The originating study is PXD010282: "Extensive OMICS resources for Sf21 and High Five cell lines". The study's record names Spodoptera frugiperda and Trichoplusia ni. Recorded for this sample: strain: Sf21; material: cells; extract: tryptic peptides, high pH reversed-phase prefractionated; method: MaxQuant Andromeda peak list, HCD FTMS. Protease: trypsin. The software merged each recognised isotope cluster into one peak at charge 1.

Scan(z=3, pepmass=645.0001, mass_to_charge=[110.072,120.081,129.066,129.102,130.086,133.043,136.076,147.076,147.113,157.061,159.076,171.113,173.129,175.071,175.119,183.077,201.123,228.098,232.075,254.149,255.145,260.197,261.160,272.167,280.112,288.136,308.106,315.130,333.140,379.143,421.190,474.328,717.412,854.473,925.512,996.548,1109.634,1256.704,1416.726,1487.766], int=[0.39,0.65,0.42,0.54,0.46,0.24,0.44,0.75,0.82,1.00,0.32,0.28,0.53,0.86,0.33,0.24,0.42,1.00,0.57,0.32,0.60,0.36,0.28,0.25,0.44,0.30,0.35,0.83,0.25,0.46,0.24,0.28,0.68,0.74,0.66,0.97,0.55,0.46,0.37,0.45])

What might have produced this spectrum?
SSASIAC[Carbamidomethyl]FLAAHGADLTIK, 0.99

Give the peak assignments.
110.072	imm. H
120.081	imm. F
129.066	internal-GA
129.102	y(1)-H2O
130.086	y(1)-NH3
133.043	imm. C(cam)
147.076	a(2)
147.113	y(1)
157.061	b(2)-H2O
159.076	internal-SA
173.129	internal-SI-CO
175.071	b(2)
201.123	internal-SI
228.098	b(3)-H2O
232.075	internal-AC[Carbamidomethyl]
260.197	y(2)
261.160	internal-FL
280.112	internal-C[Carbamidomethyl]F-CO
308.106	internal-C[Carbamidomethyl]F
315.130	b(4)-H2O
333.140	b(4)
379.143	internal-AC[Carbamidomethyl]F
421.190	internal-C[Carbamidomethyl]FL
474.328	y(4)
717.412	y(7)
854.473	y(8)
925.512	y(9)
996.548	y(10)
1109.634	y(11)
1256.704	y(12)
1416.726	y(13)
1487.766	y(14)

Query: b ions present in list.
b2 and b4.

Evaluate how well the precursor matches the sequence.
The calculated m/z comes out at 644.9998, for an error of +0.5 ppm.

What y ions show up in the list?
y1, y2, y4, y7, y8, y9, y10, y11, y12, y13 and y14.

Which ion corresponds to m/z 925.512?
m/z: 925.512 | Ion: y(9) | Description: the last 9 residues (AHGADLTIK), charge 1+